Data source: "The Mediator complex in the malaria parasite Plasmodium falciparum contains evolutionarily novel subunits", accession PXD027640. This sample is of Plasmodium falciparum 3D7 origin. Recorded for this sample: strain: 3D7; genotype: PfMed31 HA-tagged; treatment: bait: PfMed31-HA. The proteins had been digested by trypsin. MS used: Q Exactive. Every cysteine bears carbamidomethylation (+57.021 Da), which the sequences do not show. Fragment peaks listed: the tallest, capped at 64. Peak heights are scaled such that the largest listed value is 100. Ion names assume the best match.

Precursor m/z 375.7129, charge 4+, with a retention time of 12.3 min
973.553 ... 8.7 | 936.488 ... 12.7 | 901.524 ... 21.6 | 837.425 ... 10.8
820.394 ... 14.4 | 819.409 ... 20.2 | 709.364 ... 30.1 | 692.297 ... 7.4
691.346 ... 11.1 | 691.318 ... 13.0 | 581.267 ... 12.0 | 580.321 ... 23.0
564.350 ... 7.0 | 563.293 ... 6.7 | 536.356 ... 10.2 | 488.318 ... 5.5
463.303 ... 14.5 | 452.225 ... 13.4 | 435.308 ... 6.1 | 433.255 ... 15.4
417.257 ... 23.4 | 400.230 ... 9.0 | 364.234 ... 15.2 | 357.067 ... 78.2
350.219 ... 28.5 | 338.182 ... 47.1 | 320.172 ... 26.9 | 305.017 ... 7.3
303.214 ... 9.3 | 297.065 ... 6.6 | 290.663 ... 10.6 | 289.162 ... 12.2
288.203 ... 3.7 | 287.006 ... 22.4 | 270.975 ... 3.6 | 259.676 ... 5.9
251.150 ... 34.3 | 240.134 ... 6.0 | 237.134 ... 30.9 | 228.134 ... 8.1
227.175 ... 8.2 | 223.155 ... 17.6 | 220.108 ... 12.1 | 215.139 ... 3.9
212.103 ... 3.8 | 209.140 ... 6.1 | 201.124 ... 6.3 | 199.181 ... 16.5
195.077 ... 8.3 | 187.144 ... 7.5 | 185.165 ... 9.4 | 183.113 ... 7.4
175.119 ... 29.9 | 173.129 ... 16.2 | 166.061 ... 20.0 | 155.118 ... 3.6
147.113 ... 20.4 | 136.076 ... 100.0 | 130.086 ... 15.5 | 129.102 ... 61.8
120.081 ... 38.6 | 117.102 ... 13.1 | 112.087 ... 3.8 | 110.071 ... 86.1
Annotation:
* 147.113 = y1
* 303.214 = y2
* 417.257 = y3
* 580.321 = y4
* 290.663 = y4^2
* 709.364 = y5
* 837.425 = y6
* 936.488 = y7
* 201.124 = b2
* 338.182 = b3
* 564.350 = b5
* 129.102 = y1-18
* 130.086 = y1-17
* 400.230 = y3-17
* 563.293 = y4-17
* 691.346 = y5-18
* 819.409 = y6-18
* 820.394 = y6-17
* 183.113 = b2-18
* 320.172 = b3-18
* 433.255 = b4-18
* 173.129 = a2
* 536.356 = a5
* 199.181 = LI-28 internal
* 209.140 = VH-28 internal
* 223.155 = HL-28 internal
* 227.175 = LI internal
* 228.134 = VQ internal
* 237.134 = VH internal
* 251.150 = HL internal
* 350.219 = VHL internal
* 364.234 = HLI internal
* 463.303 = VHLI internal
* 110.071 = imm(H)
* 112.087 = imm(R-17)
* 136.076 = imm(Y)
Peptide call: TVHLIVQEYNRK
Assignment confidence: confident, 99%
Formula: C67H110N20O19
Calculated mass: 1498.8256 Da
Precursor error: -2.1 ppm
Explained intensity: 67%
Bond coverage: 9 of 11
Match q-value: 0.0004
Measured neutral mass: 1498.822 Da